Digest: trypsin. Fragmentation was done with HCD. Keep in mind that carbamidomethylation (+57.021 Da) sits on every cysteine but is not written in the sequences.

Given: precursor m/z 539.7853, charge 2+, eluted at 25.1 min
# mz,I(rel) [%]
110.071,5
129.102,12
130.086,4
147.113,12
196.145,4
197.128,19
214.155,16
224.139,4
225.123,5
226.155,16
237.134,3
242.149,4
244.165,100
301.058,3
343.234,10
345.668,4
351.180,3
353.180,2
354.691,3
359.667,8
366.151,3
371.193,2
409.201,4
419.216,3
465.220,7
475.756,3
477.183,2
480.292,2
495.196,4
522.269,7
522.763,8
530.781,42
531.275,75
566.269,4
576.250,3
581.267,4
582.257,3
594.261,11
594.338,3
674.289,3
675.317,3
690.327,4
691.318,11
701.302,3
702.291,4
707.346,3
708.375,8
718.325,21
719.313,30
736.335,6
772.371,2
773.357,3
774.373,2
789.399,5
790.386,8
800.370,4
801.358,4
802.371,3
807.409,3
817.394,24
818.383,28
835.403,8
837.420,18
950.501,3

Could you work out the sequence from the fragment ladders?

The 2+ precursor at m/z 539.7853 corresponds to a neutral mass of 1077.556 Da.

Beginning at water plus a proton (19.018), read the y ions from the C-terminus:
y1 147.113: +128.095 = K
y2 244.165: +97.052 = P
y3 343.234: +99.069 = V
y4 480.292: +137.058 = H
y5 594.338: +114.046 = N
y6 708.375: +114.037 = N
y7 837.420: +129.045 = E
y8 950.501: +113.081 = L/I
From the last y ion to the whole peptide (MH+): 128.06 = Q

b ladder, starting at 1.007 for a proton, read from the N-terminus:
b2 242.149: +241.142 = maybe L/I + Q; order not shown
b3 371.193: +129.044 = E
b? 736.335: +365.142 = residues not identified by this step
b? 835.403: +99.068 = V
Spacing between the final b ion and MH+ minus water: 225.15 = maybe K + P; order not shown

QLENNHVPK is the matched peptide, and its calculated mass is 1077.557 Da. Note that the steps do not separate L from I.

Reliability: near certain
Fragment matches:
  147.113 y1
  244.165 y2
  343.234 y3
  480.292 y4
  594.338 y5
  708.375 y6
  354.691 y6^2
  837.420 y7
  419.216 y7^2
  950.501 y8
  475.756 y8^2
  242.149 b2
  371.193 b3
  736.335 b6
  835.403 b7
  129.102 y1-18
  130.086 y1-17
  226.155 y2-18
  224.139 b2-18
  225.123 b2-17
  353.180 b3-18
  581.267 b5-18
  718.325 b6-18
  719.313 b6-17
  359.667 b6-18^2
  817.394 b7-18
  818.383 b7-17
  409.201 b7-18^2
  214.155 a2
  807.409 a7
  530.781 prec-18^2
  531.275 prec-17^2
  197.128 internal VP
  237.134 internal HV
  351.180 internal NHV
  366.151 internal NNH
  465.220 internal NNHV
  495.196 internal ENNH
  110.071 immonium H